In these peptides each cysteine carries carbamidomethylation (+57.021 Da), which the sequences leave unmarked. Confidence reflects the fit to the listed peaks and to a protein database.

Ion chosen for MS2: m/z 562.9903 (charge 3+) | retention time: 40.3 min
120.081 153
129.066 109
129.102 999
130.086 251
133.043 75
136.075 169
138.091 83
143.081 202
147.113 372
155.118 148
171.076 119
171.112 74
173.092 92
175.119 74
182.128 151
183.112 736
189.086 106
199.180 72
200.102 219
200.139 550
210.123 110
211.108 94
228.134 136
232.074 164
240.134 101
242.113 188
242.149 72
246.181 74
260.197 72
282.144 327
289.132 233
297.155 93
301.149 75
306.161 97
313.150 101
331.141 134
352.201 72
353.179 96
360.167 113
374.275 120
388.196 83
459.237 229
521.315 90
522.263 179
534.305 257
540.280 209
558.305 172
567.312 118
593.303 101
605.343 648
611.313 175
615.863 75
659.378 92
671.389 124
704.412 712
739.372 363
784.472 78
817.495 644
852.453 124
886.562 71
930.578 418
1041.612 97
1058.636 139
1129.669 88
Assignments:
  147.113 y1
  246.181 y2
  374.275 y3
  534.305 y4
  605.343 y5
  704.412 y6
  817.495 y7
  930.578 y8
  1058.636 y9
  1129.669 y10
  615.863 y11(2+)
  659.378 y12(2+)
  228.134 b2
  129.102 y1-18
  130.086 y1-17
  1041.612 y9-17
  210.123 b2-18
  211.108 b2-17
  282.144 b3-17
  352.201 b4-18
  353.179 b4-17
  540.280 b6-18
  611.313 b7-18
  739.372 b8-18
  852.453 b9-18
  200.139 a2
  143.081 AA internal
  171.076 ST-18 internal
  171.112 VA internal
  173.092 TA internal
  189.086 ST internal
  200.102 AQ internal
  232.074 AC internal
  242.149 QL internal
  289.132 CK internal
  301.149 TAQ internal
  331.141 VAC internal
  360.167 ACK internal
  459.237 VACK internal
  133.043 imm(C(cam))
Possible identities:
1) QVAASTAQLLVACKVK - 99%
PTMs: only the fixed ones
Theoretical neutral mass: 1685.9498 Da
Backbone bonds with an ion: 13 of 15
Neutral mass: 1685.949 Da

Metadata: The sample comes from Homo sapiens. Recorded for this sample: clinical group: rheumatoid arthritis; material: CD14+ monocytes; method: LC-MS/MS Q Exactive. Proteolytic enzyme: trypsin. MS/MS fragmentation: HCD.